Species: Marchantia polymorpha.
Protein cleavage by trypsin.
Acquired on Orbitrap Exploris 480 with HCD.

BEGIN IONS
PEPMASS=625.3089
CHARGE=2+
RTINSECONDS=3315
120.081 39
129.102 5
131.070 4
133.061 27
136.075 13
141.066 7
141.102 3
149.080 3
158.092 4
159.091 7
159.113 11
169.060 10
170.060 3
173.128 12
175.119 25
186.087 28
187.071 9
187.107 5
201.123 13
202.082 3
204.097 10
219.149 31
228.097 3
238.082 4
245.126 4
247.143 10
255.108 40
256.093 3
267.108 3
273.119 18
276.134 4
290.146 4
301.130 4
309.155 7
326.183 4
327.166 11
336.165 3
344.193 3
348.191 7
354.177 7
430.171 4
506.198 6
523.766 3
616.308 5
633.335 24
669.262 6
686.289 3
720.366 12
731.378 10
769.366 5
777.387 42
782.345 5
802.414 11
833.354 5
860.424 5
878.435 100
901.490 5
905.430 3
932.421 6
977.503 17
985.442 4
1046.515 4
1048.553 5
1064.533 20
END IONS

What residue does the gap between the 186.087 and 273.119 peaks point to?
Gap: 87.032 | Match: serine (S) | Residue mass: 87.032

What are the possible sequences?
ANSVTGSPFVDR [0.99]

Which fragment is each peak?
175.119 y1; 290.146 y2; 633.335 y5; 720.366 y6; 777.387 y7; 878.435 y8; 977.503 y9; 1064.533 y10; 186.087 b2; 273.119 b3; 860.424 y8-H2O; 1046.515 y10-H2O; 523.766 y10-H2O++; 169.060 b2-NH3; 255.108 b3-H2O; 256.093 b3-NH3; 354.177 b4-H2O; 158.092 a2; 245.126 a3; 616.308 precursor-H2O++; 159.113 int. SV-CO; 173.128 int. VT-CO; 187.107 int. SV; 201.123 int. VT; 202.082 int. NS; 219.149 int. FV-CO; 247.143 int. FV; 344.193 int. PFV; 120.081 imm(F)

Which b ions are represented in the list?
b2 and b3.

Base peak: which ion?
The signal at m/z 878.435 corresponds to y8, namely the last 8 residues (TGSPFVDR), charge 1+.

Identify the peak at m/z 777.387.
m/z 777.387 is due to y7, that is, the last 7 residues (GSPFVDR), charge 1+.

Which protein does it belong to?
Uncharacterized protein (Mp_1g20920, A0AAF6ASG5), residues 1072 to 1083; it is shared, with other genes numbering 1.